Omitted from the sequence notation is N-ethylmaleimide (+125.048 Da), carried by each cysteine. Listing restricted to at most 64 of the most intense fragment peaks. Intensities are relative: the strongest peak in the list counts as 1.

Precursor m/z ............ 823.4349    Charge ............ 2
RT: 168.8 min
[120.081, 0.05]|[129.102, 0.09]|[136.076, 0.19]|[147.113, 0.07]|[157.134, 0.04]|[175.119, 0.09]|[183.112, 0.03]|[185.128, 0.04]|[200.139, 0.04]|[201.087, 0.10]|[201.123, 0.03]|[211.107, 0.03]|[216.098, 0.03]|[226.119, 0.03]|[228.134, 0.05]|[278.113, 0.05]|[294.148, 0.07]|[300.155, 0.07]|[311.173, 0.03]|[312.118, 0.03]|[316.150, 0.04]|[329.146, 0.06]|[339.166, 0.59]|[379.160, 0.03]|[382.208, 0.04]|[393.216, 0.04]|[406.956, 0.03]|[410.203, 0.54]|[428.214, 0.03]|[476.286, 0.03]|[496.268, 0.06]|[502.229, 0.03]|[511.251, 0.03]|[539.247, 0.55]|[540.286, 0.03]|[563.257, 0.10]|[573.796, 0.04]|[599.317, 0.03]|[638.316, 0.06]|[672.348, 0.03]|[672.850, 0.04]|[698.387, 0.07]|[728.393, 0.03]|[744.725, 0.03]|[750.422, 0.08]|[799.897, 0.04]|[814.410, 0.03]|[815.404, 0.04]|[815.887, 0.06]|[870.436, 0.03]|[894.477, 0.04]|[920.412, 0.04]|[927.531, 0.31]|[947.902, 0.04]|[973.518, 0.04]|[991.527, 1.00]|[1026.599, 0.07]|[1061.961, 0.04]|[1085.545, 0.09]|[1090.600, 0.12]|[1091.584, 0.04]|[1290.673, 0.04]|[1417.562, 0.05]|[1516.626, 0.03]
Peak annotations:
* 147.113 = y1
* 294.148 = y2
* 393.216 = y3
* 540.286 = y4
* 750.422 = y6
* 894.477 = y8
* 991.527 = y9
* 496.268 = y9^2+
* 1090.600 = y10
* 1290.673 = y12
* 228.134 = b2
* 129.102 = y1-18
* 476.286 = y4-64
* 927.531 = y9-64
* 973.518 = y9-18
* 1026.599 = y10-64
* 211.107 = b2-17
* 339.166 = b3-17
* 410.203 = b4-17
* 539.247 = b5-17
* 638.316 = b6-17
* 200.139 = a2
* 201.087 = internal AE
* 300.155 = internal AEV
* 329.146 = internal QAE
* 428.214 = internal VQAE
* 599.317 = internal PGSPIF
* 120.081 = immonium F
Best hit: QVQAEVPGSPIFVM(+15.99)K
Estimated confidence: 0.99
Mods: oxidation on M14 | Calculated monoisotopic mass: 1644.8545 Da | Residues whose order the peaks leave open: Q1-V2, A4-E5, G8-S9, P10-I11

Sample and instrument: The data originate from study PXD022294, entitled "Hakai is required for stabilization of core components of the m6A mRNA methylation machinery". This sample is of Drosophila melanogaster origin. Proteins were cut into peptides with trypsin. How were the spectra acquired? On Q Exactive Plus, using HCD.